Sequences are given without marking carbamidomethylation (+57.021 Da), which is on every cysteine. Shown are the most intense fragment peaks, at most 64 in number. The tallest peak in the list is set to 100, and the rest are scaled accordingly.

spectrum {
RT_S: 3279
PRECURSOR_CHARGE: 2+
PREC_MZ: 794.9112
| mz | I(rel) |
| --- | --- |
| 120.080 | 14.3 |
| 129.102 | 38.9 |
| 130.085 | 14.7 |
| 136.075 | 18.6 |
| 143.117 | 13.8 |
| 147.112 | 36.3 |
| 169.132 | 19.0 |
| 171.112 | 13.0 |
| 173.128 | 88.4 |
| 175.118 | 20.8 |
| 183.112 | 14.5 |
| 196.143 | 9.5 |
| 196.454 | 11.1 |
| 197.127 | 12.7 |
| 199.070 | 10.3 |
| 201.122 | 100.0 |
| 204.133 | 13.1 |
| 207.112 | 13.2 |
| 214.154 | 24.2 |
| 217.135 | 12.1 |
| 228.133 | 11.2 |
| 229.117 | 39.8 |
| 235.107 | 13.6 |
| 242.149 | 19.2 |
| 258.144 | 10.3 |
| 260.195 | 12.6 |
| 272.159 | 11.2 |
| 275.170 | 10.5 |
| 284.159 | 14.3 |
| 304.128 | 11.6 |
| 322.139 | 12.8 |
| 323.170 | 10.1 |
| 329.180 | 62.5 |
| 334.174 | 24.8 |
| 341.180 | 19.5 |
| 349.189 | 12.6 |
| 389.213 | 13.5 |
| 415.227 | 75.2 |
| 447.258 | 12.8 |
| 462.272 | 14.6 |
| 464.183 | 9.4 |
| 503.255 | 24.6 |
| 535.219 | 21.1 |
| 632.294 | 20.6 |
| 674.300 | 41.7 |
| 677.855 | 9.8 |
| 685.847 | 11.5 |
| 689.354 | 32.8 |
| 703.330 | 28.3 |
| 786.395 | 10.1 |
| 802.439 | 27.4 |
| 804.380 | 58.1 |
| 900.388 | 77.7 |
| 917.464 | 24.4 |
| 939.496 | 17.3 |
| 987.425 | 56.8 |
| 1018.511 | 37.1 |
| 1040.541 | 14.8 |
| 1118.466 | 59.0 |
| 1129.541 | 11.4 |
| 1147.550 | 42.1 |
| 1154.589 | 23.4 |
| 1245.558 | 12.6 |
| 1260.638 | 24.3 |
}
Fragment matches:
147.112 → y1
275.170 → y2
389.213 → y3
503.255 → y4
632.294 → y5
703.330 → y6
804.380 → y7
917.464 → y8
1018.511 → y9
1147.550 → y10
1260.638 → y11
201.122 → b2
329.180 → b3
129.102 → y1-H2O
130.085 → y1-NH3
258.144 → y2-NH3
1129.541 → y10-H2O
685.847 → y12-H2O^2
183.112 → b2-H2O
173.128 → a2
786.395 → parent-NH3^2
214.154 → int. QI-CO
228.133 → int. VQ
242.149 → int. QI
Possible identities:
- TVQIETLTAENNQK, 0.99
Mods: none; Elemental formula: C66H113N19O26; Theoretical neutral mass: 1587.8104 Da; Precursor error: -1.6 ppm; Matched intensity: 46%; Backbone bonds with an ion: 12 of 13; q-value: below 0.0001; Taxon: Sparus aurata; Measured neutral mass: 1587.808 Da; Order taken from the database: T1-V2

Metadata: Origin (species): Sparus aurata. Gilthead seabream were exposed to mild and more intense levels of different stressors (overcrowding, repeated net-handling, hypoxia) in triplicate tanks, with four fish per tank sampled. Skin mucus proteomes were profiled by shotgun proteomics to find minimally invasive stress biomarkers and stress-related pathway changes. The peptides result from digestion with trypsin. The instrument was Q Exactive.